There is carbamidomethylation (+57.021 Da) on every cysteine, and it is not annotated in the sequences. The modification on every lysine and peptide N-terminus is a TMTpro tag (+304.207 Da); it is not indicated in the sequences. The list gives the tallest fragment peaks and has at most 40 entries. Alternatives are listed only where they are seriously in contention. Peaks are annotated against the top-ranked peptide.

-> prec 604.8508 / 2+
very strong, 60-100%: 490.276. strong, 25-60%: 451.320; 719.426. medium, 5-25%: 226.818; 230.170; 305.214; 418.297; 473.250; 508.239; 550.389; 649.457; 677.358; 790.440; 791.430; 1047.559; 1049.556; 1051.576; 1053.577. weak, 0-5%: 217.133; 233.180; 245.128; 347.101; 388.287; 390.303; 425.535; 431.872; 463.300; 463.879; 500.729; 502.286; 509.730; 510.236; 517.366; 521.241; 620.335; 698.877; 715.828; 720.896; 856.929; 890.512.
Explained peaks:
490.276  y4
418.297  b1 +L
517.366  b2 +V
719.426  b4 +SD
473.250  y4-NH3
390.303  a1
217.133  int(PF-CO)
245.128  int(PF)
305.214  tag ion
Top candidate: LVSDPFAR
Confidence in the match: 0.75
Competing matches: none of these - 0.25
Measured neutral mass: 1207.687 Da

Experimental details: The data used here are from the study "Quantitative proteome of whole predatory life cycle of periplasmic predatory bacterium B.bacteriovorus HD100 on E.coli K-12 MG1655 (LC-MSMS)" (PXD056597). Sample from Bdellovibrio bacteriovorus HD100. Sample details: strain: HD100 and K-12 MG1655; material: cell pellet; genotype: wild type; medium: Ca/HEPES buffer. Proteolytic enzyme: trypsin. Instrument used: Orbitrap Fusion Lumos.